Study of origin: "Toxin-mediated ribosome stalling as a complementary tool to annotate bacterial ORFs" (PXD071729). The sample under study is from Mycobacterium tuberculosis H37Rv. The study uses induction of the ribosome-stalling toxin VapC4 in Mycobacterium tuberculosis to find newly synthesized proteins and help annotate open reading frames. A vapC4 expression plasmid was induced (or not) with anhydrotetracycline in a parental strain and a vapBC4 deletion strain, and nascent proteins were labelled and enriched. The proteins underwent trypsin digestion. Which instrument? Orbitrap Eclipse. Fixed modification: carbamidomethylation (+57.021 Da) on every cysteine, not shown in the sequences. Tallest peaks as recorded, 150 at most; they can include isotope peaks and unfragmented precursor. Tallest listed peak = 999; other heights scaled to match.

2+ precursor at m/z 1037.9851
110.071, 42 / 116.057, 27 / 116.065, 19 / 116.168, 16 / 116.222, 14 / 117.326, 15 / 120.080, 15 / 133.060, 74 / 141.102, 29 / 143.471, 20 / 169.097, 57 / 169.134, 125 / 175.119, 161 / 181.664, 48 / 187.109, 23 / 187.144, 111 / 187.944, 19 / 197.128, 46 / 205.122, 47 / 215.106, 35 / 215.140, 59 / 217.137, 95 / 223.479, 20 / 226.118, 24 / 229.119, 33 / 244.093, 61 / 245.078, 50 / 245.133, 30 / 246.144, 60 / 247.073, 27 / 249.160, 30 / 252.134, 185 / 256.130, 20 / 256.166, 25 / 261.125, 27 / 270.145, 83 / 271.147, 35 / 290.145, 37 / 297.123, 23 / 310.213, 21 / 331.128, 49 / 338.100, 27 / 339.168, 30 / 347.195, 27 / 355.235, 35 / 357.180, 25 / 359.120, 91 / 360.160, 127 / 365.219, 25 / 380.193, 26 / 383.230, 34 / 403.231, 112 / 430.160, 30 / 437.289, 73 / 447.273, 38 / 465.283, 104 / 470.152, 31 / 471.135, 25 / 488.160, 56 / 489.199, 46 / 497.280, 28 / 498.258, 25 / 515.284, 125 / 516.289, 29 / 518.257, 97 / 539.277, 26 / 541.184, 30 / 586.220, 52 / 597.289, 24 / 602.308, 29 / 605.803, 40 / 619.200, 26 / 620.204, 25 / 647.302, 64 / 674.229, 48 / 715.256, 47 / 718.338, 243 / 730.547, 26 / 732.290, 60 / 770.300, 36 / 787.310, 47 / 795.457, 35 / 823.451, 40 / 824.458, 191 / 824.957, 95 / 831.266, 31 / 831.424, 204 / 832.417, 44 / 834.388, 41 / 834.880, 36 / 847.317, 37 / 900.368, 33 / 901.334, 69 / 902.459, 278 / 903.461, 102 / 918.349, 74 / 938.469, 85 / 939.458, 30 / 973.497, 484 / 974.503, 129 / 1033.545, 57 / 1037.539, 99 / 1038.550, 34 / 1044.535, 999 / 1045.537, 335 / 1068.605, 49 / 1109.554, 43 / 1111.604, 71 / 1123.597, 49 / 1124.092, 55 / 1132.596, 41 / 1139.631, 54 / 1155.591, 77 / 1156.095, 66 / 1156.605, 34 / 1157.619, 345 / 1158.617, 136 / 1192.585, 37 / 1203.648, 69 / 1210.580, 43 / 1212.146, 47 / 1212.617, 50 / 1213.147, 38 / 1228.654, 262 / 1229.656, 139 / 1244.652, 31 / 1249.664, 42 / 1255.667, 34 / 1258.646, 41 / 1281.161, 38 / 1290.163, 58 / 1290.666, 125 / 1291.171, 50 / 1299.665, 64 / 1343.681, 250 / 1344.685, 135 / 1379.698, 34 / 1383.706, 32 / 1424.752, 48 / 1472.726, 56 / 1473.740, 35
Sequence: LMDENEDAIAAALAEDLDR
Confidence: 0.99
Modified residues: none
Molecular formula: C85H139N23O35S
Precursor error: +1.5 ppm
Backbone bonds with an ion: 17 of 18
Protein: Aldehyde dehydrogenase (Rv0147, P96824)
Position in protein: 80-98
Neutral mass: 2073.956 Da
Residues the ladder does not order: L1-M2
Marked peaks: y_1 175.119; y_2 290.145; y_3 403.231; y_4 518.257; y_5 647.302; y_6 718.338; y_7 831.424; y_8 902.459; y_9 973.497; y_10 1044.535; y_11 1157.619; y_12 1228.654; y_13 1343.681; y_14 1472.726; b_2 245.133; b_3 360.160; b_4 489.199; b_6 732.290; b_7 847.317; b_8 918.349; b_5-NH3 586.220; b_6-NH3 715.256; b_8-NH3 901.334; a_2 217.137; internal-DL 229.119; internal-EN 244.093; internal-DE 245.078; internal-MD 247.073; internal-AIA 256.166; internal-DEN 359.120; internal-NEDA 430.160; internal-DENE 488.160; y_8 13C 903.461; y_9 13C 974.503; y_10 13C 1045.537; y_11 13C 1158.617; y_12 13C 1229.656; y_13 13C 1344.685; y_14 13C 1473.740